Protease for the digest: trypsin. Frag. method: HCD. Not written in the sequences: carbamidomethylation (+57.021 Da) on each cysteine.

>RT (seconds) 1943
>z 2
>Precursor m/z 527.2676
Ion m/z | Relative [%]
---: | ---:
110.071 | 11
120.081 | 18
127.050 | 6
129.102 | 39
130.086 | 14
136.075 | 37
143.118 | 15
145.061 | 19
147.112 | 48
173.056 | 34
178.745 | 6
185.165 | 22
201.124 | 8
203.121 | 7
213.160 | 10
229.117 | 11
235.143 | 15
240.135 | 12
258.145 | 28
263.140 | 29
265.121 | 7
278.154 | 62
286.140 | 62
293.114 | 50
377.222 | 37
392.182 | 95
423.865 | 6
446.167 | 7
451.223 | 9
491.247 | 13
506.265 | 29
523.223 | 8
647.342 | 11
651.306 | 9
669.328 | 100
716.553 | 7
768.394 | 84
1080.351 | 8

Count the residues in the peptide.
The peptide has 9 residues.

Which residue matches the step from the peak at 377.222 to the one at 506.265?
Here the gap is 129.043, a match for glutamate (E) with its residue mass of 129.043.

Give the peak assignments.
{"y1": 147.112, "y2": 278.154, "y3": 377.222, "y4": 506.265, "y5": 669.328, "y6": 768.394, "b2": 173.056, "b3": 286.140, "y1-H2O": 129.102, "y1-NH3": 130.086, "a2": 145.061, "a3": 258.145, "LV-CO internal": 185.165, "EV-CO internal": 201.124, "LV internal": 213.160, "EV internal": 229.117, "VY-CO internal": 235.143, "VY internal": 263.140, "YE-CO internal": 265.121, "YE internal": 293.114, "VYE internal": 392.182, "VYEV internal": 491.247, "YEVM internal": 523.223, "imm Y": 136.075}

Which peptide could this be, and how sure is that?
- DGLVYEVMK (0.99)

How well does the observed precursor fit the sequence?
Taking 527.2679 as the calculated m/z, the error equals -0.6 ppm.

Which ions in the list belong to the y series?
y1, y2, y3, y4, y5 and y6.

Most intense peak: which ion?
The ion observed at m/z 669.328 is y5. It represents the last 5 residues (YEVMK), charge 1+.